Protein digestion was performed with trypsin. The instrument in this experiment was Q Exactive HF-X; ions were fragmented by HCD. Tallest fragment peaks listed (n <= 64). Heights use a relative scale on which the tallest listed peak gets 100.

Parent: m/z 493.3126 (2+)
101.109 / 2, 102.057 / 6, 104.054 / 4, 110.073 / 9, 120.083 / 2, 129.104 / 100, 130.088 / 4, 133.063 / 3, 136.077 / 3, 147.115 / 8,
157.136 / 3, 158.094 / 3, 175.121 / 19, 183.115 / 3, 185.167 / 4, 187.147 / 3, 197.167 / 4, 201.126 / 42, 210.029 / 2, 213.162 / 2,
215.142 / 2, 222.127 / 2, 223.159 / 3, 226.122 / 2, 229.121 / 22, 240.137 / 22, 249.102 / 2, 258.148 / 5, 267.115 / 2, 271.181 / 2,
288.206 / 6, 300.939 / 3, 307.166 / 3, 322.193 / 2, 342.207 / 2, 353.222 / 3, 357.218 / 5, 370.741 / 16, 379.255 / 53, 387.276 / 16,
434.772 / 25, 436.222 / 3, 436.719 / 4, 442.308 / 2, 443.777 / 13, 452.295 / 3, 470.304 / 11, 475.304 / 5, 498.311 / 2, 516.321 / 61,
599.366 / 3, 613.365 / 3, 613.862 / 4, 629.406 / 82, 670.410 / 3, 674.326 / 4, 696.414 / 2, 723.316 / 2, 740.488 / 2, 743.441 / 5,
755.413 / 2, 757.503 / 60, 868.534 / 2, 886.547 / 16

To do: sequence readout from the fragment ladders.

Given a precursor m/z of 493.3126 and a charge of 2+, the neutral mass equals 984.611 Da.

Starting from water plus a proton (19.018), the y series reads from the C-terminus:
y1 175.121: +156.103 = R
y2 288.206: +113.085 = L/I
y3 387.276: +99.070 = V
y4 516.321: +129.045 = E
y5 629.406: +113.085 = L/I
y6 757.503: +128.097 = K
y7 886.547: +129.044 = E
MH+ - last y ion: 99.07 = V

Start at 1.007 (a proton) and follow the b series from the N-terminus:
b2 229.121: +228.114 = perhaps D + L/I, or E + V (order unknown)
b3 357.218: +128.097 = K
b4 470.304: +113.086 = L/I

The match is VEKIEVIR (calculated mass 984.597 Da). The steps do not tell L from I, so the letters chosen there are not shown by the ladders.

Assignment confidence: 99%
Annotation:
mz,ion
175.121,y1
288.206,y2
387.276,y3
516.321,y4
629.406,y5
757.503,y6
379.255,y6(2+)
886.547,y7
443.777,y7(2+)
229.121,b2
357.218,b3
470.304,b4
158.094,y1-17
271.181,y2-17
498.311,y4-18
370.741,y6-17(2+)
868.534,y7-18
434.772,y7-18(2+)
452.295,b4-18
201.126,a2
442.308,a4
185.167,int(VI-28)
213.162,int(VI)
240.137,int(EK-18)
258.148,int(EK)
342.207,int(IEV)
101.109,K immonium
102.057,E immonium